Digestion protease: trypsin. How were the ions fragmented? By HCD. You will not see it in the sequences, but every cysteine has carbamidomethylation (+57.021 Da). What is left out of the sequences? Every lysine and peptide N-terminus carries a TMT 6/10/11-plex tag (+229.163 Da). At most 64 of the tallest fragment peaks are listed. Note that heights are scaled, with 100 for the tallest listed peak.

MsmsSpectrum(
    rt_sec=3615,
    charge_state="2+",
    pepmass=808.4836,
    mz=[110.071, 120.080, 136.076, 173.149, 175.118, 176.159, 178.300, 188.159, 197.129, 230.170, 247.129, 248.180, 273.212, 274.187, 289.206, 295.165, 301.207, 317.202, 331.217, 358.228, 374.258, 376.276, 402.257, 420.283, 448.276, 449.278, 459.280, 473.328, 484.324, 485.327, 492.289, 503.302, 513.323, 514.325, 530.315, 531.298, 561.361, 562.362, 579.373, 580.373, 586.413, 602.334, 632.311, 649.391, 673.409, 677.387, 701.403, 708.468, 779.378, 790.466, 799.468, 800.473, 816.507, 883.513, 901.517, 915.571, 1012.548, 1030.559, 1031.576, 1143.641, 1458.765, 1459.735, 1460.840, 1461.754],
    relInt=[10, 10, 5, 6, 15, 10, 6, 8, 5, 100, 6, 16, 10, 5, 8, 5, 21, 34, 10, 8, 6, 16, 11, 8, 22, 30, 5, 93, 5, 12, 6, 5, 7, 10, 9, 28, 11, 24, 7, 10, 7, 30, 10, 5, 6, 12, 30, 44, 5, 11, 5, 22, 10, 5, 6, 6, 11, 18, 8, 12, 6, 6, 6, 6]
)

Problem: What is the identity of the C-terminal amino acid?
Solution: The residue is lysine (K).

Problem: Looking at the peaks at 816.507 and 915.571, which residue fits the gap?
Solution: The distance between the peaks is 99.064, which fits the residue mass of valine (V), 99.068.

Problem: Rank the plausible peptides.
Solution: TAEAVVTEIPK
Posterior probability: 99%

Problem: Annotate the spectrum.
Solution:
ion	m/z
y1	376.276
y2	473.328
y3	586.413
y5	816.507
y6	915.571
b1	331.217
b2	402.257
b3	531.298
b4	602.334
b5	701.403
b6	800.473
b7	901.517
b8	1030.559
b9	1143.641
y6-H2O++	449.278
b7-H2O	883.513
b8-H2O	1012.548
a2	374.258
a3	503.302
a5	673.409
cleaved tag	230.170